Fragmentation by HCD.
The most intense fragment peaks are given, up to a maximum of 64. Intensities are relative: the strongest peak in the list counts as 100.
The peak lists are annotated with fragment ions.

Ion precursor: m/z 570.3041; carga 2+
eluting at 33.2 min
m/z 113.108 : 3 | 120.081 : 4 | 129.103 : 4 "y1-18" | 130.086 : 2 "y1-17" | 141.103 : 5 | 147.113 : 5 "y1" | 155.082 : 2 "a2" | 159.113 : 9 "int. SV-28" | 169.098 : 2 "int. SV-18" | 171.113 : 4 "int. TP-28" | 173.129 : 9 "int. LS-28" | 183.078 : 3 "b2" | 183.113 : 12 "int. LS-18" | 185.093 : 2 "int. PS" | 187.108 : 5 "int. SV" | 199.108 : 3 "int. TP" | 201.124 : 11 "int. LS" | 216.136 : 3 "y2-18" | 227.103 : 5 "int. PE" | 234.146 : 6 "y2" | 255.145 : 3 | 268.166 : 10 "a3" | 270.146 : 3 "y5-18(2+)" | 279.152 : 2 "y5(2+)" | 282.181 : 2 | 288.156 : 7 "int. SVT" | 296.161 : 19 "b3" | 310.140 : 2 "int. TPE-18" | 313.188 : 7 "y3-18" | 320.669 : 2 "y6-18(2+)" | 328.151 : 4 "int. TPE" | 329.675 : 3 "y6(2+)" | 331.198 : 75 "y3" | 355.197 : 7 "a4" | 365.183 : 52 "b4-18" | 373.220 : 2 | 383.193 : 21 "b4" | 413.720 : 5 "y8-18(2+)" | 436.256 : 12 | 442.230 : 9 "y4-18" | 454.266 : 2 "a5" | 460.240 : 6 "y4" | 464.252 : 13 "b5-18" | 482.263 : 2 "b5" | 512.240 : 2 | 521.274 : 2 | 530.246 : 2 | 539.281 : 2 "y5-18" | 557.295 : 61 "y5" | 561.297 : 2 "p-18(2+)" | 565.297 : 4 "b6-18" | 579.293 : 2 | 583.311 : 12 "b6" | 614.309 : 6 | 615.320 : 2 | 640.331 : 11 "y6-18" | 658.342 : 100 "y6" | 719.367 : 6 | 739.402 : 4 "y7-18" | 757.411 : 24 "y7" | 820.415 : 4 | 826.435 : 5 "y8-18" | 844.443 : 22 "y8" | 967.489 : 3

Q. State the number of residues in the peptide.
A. 11 residues long.

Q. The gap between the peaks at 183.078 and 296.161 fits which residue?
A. Spacing 113.083 -> leucine or isoleucine (L/I), residue mass 113.084.

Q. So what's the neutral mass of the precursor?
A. With 1.00728 as the proton mass, (m/z − 1.00728) × 2 = 1138.594 Da.

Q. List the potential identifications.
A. (pyro)-QALSVTPEPSK
Estimated probability: 0.99

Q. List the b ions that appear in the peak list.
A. b2, b3, b4, b5 and b6.

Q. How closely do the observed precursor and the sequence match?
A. The theoretical m/z is 570.3008, which gives an error of +5.8 ppm.

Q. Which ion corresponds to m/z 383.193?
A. The identity of the m/z 383.193 peak is b4: the first 4 residues (QALS), charge 1+.